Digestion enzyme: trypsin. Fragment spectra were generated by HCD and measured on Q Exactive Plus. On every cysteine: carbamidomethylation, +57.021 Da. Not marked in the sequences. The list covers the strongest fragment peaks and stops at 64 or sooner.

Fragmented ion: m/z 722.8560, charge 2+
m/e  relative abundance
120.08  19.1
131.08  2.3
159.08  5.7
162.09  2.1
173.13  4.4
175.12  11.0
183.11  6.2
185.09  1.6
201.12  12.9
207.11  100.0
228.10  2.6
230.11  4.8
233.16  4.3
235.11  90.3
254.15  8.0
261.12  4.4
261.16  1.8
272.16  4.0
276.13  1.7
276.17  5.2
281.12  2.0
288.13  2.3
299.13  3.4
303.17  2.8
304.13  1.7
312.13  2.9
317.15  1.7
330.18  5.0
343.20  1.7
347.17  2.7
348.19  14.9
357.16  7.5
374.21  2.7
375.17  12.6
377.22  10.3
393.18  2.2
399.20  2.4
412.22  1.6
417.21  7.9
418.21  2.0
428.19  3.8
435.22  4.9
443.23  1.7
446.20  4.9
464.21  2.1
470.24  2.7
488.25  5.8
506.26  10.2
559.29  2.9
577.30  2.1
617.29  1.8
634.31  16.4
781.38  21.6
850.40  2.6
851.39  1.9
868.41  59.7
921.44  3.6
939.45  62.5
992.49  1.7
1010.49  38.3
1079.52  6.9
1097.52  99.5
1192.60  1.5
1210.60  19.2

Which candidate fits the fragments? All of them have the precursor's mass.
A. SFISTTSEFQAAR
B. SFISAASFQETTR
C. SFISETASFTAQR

SFISAASFQETTR, labeled B. Matched b and y ions: 7 for A, 15 for B and 8 for C.

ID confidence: confident
Peak annotations:
  175.12 y1
  276.17 y2
  377.22 y3
  634.31 y5
  781.38 y6
  868.41 y7
  1010.49 y9
  1097.52 y10
  1210.60 y11
  235.11 b2
  348.19 b3
  435.22 b4
  506.26 b5
  577.30 b6
  939.45 b9
  617.29 y5-NH3
  850.40 y7-H2O
  851.39 y7-NH3
  992.49 y9-H2O
  1079.52 y10-H2O
  1192.60 y11-H2O
  330.18 b3-H2O
  417.21 b4-H2O
  488.25 b5-H2O
  559.29 b6-H2O
  207.11 a2
  131.08 internal-SA-CO
  159.08 internal-SA
  173.13 internal-IS-CO
  183.11 internal-IS-H2O
  201.12 internal-IS
  230.11 internal-SAA
  233.16 internal-FI-CO
  254.15 internal-ISA-H2O
  261.16 internal-FI
  272.16 internal-ISA
  276.13 internal-FQ
  317.15 internal-SAAS
  343.20 internal-ISAA
  120.08 immonium F